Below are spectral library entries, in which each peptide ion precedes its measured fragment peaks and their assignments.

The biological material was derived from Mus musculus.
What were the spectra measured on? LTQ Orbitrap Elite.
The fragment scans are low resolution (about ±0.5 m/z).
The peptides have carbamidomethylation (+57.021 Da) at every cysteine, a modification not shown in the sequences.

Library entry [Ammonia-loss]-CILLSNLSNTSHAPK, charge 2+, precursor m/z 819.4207
370.22 43 b3
483.18 28 b4
570.26 36 b5
578.43 50 y11^2+
635.01 40 y12^2+
682.81 17
691.35 32 y13^2+
754.49 18 y7
760.02 20
766.30 23
787.80 19
792.60 15
793.33 56
797.47 62 b7
798.47 28 b7 isotope
801.44 21
802.13 35
806.09 20
807.84 17
810.89 42 parent-H2O^2+
841.40 100 y8
842.44 34 y8 isotope
908.26 20
912.66 19
936.83 30
954.55 38 y9
955.81 26
970.68 32
981.33 21
1068.56 49 y10
1069.78 20
1075.73 19
1084.51 28
1110.80 16
1148.64 16
1155.62 80 y11
1156.57 29 y11 isotope
1323.69 21 b12
1394.75 60 b13
1395.69 20 b13 isotope
Confidence: 99%